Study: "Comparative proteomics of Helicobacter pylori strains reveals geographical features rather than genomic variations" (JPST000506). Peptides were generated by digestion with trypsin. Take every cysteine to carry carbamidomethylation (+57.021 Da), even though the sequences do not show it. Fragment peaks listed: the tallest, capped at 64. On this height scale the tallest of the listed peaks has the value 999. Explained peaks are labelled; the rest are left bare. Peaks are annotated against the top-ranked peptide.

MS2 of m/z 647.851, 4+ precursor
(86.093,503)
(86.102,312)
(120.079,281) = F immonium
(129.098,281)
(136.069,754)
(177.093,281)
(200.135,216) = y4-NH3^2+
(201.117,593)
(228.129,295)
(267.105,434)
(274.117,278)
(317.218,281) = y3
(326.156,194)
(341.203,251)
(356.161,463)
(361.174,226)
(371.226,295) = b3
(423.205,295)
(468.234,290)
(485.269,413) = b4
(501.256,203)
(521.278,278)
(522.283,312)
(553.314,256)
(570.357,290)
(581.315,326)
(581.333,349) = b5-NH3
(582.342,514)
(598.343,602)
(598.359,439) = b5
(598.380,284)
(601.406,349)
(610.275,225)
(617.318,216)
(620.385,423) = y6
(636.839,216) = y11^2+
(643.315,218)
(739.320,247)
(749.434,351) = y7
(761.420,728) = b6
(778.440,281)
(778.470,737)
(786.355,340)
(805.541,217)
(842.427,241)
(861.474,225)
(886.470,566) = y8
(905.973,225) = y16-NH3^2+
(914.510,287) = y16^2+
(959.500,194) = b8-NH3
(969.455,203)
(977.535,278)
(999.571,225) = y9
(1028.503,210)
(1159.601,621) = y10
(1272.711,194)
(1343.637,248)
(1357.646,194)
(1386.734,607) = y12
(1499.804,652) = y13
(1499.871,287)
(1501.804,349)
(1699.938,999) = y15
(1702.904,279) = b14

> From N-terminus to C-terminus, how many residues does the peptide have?
Number of residues: 22.

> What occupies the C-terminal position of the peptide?
Lysine, K.

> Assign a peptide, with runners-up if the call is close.
#1 KEINLYQSLLNLCLHEGFVGIK	0.99